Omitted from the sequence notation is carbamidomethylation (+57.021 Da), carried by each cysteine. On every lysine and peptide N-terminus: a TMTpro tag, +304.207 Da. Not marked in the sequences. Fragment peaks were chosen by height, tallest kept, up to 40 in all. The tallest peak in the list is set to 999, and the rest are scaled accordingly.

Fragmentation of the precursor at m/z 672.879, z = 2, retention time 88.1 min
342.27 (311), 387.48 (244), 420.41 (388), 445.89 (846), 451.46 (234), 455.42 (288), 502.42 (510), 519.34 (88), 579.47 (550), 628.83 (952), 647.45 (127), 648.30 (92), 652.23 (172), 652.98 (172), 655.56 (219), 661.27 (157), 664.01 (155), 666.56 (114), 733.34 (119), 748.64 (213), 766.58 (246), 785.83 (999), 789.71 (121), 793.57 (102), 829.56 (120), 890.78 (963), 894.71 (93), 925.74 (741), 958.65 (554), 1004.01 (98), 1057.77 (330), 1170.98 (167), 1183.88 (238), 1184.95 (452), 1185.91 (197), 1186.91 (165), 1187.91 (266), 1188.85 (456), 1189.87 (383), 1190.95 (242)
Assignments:
y3 +VLR 387.48
y7 925.74
b1 +D 420.41
b3 +VF 666.56
b4 +Y 829.56
b5 +E 958.65
b6 +V 1057.77
precursor-H2O++ 664.01
Top hit: DVFYEVLR (very strong, 99%)
Chemical formula: C57[13C]7H98N12[15N]2O17; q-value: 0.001; Precursor neutral mass: 1343.743 Da

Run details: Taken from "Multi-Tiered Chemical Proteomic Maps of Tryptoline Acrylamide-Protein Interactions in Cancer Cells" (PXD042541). The biological source of the sample is Homo sapiens. Sample conditions: strain: Ramos; material: cells. Protease: trypsin. How were the ions fragmented? By CID. MS2 resolution: low (0.5 m/z tolerance).